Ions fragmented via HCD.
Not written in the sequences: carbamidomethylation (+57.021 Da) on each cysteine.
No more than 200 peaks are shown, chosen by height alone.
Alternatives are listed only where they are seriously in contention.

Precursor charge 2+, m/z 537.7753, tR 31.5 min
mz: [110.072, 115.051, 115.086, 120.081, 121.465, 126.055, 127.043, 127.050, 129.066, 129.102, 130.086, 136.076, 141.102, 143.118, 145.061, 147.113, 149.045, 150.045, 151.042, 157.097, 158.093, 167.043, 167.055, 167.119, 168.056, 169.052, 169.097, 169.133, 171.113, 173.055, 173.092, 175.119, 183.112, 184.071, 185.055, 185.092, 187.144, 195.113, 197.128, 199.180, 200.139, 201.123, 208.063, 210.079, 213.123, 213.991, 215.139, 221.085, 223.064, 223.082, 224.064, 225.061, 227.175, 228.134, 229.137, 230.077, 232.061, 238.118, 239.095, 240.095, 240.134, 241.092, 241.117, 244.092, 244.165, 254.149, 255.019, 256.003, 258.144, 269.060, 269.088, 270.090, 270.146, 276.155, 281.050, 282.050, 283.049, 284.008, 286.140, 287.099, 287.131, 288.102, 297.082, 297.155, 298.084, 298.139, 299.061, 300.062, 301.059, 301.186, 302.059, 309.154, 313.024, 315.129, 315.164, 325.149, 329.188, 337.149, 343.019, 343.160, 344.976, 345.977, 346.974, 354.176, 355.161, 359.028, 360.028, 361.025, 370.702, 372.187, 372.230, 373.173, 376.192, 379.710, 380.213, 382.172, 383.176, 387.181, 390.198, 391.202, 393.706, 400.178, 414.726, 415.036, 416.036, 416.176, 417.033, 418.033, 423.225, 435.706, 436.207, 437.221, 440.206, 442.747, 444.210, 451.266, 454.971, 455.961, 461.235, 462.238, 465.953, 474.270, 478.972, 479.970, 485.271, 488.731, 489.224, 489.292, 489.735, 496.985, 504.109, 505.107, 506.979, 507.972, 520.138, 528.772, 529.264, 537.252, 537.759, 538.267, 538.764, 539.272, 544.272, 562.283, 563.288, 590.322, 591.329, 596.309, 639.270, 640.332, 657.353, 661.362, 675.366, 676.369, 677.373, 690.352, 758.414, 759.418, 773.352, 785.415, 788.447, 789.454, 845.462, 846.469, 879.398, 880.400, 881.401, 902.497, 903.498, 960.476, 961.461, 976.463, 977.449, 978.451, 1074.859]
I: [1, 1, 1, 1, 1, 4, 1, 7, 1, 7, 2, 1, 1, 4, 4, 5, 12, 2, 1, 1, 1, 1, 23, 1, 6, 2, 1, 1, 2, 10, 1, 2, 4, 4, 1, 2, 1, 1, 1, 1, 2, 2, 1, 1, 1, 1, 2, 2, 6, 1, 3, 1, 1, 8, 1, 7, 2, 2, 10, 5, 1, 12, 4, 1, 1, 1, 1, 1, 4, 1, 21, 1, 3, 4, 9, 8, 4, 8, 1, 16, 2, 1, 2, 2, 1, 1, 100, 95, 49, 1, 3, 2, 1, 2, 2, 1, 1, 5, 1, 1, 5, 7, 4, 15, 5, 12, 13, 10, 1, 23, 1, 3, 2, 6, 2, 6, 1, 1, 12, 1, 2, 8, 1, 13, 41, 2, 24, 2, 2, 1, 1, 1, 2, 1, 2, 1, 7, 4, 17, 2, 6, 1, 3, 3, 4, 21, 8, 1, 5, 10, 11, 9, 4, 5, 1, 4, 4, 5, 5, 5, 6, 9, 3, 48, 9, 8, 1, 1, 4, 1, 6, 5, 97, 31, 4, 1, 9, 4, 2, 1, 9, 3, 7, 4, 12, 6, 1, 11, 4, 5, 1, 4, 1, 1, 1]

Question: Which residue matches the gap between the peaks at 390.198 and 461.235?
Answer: The peaks are 71.037 apart, matching alanine (A) with residue mass 71.037.

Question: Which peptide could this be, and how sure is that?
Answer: GDGGILTANEK (confidence 0.99)

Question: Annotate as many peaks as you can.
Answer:
129.10 → y1-H2O
130.09 → y1-NH3
145.06 → a2
147.11 → y1
173.06 → b2
228.13 → int. GGI
229.14 → int. GGI iso1
230.08 → b3
258.14 → y2-H2O
269.09 → b4-H2O
270.09 → b4-H2O iso1
276.16 → y2
287.10 → b4
288.10 → b4 iso1
315.13 → int. ANE
343.16 → int. DGGI
372.19 → y3-H2O
373.17 → y3-NH3
382.17 → b5-H2O
383.18 → b5-H2O iso1
390.20 → y3
391.20 → y3 iso1
400.18 → b5
414.73 → y8-NH3 2+
416.18 → int. TANE
442.75 → y9-H2O 2+
444.21 → y4-NH3
461.24 → y4
462.24 → y4 iso1
528.77 → parent-H2O 2+
529.26 → parent-NH3 2+
544.27 → y5-H2O
562.28 → y5
563.29 → y5 iso1
596.31 → b7-H2O
657.35 → y6-H2O
675.37 → y6
676.37 → y6 iso1
677.37 → y6 iso2
788.45 → y7
789.45 → y7 iso1
902.50 → y9
903.50 → y9 iso1

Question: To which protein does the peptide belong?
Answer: Keratin, type I cytoskeletal 9 (KRT9, P35527), residues 144 to 154.

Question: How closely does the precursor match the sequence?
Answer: Theory gives m/z 537.7749; the error is then +0.7 ppm.